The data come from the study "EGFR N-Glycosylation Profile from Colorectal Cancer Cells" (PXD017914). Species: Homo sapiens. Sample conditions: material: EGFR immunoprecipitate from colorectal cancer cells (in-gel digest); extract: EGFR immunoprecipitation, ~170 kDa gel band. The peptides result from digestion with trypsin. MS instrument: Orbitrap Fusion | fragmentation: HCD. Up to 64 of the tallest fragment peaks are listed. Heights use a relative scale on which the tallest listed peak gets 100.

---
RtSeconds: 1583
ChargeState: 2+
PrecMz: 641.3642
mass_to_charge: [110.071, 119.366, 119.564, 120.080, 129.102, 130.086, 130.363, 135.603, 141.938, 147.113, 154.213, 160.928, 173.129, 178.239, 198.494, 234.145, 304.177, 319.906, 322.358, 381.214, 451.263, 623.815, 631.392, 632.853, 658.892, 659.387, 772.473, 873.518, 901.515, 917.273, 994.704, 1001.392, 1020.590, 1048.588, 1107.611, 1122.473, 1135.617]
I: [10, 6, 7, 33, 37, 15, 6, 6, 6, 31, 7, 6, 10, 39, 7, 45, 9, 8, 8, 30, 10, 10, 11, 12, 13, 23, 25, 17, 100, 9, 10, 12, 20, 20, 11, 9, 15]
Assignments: 147.113 = y1 +K | 234.145 = y2 +S | 381.214 = y3 +F | 304.177 = b2 +FR | 659.387 = b5 +ELI | 772.473 = b6 +I | 901.515 = b7 +E | 451.263 = b7²⁺ | 1048.588 = b8 +F | 1135.617 = b9 +S | 129.102 = y1-H2O | 130.086 = y1-NH3 | 631.392 = a5 | 873.518 = a7 | 1020.590 = a8 | 632.853 = prec-NH3²⁺ | 120.080 = imm(F)
Best hit: FRELIIEFSK
How sure: near certain
Modifications: none; Chemical formula: C61H96N14O16; Calculated monoisotopic mass: 1280.7129 Da; Error: +0.8 ppm; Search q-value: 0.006; From protein: Epidermal growth factor receptor (EGFR, P00533); Residues: 961-970; Taxon: Homo sapiens; Order taken from the database: F1-R2, E3-I5